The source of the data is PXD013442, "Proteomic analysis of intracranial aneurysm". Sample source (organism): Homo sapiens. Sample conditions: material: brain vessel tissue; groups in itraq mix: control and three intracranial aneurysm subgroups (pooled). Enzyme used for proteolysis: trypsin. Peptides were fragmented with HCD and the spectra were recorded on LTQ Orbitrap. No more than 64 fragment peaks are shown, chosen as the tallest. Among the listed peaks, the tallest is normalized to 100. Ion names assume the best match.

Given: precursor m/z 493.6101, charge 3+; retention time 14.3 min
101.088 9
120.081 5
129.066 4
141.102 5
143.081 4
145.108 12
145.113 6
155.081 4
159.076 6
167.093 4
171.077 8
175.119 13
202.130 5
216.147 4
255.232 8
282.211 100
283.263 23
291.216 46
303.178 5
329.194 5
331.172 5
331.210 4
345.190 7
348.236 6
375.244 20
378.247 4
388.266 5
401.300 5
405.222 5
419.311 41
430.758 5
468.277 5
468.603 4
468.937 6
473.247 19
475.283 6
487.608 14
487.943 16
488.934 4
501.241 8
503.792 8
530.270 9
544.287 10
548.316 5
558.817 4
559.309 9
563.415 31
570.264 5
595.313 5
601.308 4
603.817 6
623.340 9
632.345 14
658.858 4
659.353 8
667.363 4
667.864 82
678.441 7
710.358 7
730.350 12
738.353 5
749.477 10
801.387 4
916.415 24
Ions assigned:
y1 +K[+144.1021]	291.216
y2 +K[+144.1021]	563.415
y2++	282.211
y3 +D	678.441
y4 +A	749.477
y4++	375.244
y5++ +E[+57.0215]	468.277
y6++ +A	503.792
y8++ +EQ	632.345
b1 +[+144.1021]-A	216.147
b2 +E	345.190
b3 +Q	473.247
b4 +A	544.287
b5 +E[+57.0215]	730.350
b6 +A	801.387
b7 +D	916.415
y3-NH3++	331.210
y7-H2O++	558.817
y7-NH3++	559.309
y8-H2O++	623.340
parent-H2O+++	487.608
whole tag	145.108
parent-H2O+++ iso1	487.943
Peptide call: [+144.1021]-AEQAE[+57.0215]ADK[+144.1021]K[+144.1021]
Confidence: highly likely
Modified residues: an iTRAQ 4-plex tag on the N-terminus, carbamidomethylation on E5, an iTRAQ 4-plex tag on K8 and an iTRAQ 4-plex tag on K9; Molecular formula: C54[13C]9H107N16[15N]3O21; Monoisotopic mass: 1477.8102 Da; Mass error: -1.2 ppm; Backbone bonds with an ion: 8 of 8; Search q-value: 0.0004; Observed mass: 1477.808 Da